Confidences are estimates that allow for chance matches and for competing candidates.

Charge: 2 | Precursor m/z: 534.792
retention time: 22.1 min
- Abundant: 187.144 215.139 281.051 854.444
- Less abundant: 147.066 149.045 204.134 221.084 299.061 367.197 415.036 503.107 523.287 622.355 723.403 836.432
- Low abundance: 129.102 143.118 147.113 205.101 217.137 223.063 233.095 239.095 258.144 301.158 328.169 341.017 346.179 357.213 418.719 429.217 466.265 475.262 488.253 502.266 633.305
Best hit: TLMTVGVYGK (99%)
Modifications: none | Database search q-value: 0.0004 | Protein: Protein-methionine-sulfoxide reductase catalytic subunit MsrP (msrP, Q8XB74) | Measured neutral mass: 1067.569 Da | Order not shown by the fragments: T1-L2
Peak labels: y1 (147.113), y2 (204.134), y3 (367.197), y4 (466.265), y5 (523.287), y6 (622.355), y7 (723.403), y8 (854.444), b2 (215.139), b3 (346.179), y1-H2O (129.102), y8-H2O (836.432), y8-H2O(2+) (418.719), y9-H2O(2+) (475.262), b3-H2O (328.169), b4-H2O (429.217), a2 (187.144), internal MT-CO (205.101), internal MT (233.095), internal TVG (258.144), internal TVGV (357.213)

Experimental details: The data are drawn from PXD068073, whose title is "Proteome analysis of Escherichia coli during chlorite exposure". The analysed material came from Escherichia coli. Protein cleavage by trypsin. Note that the instrument was Orbitrap Astral.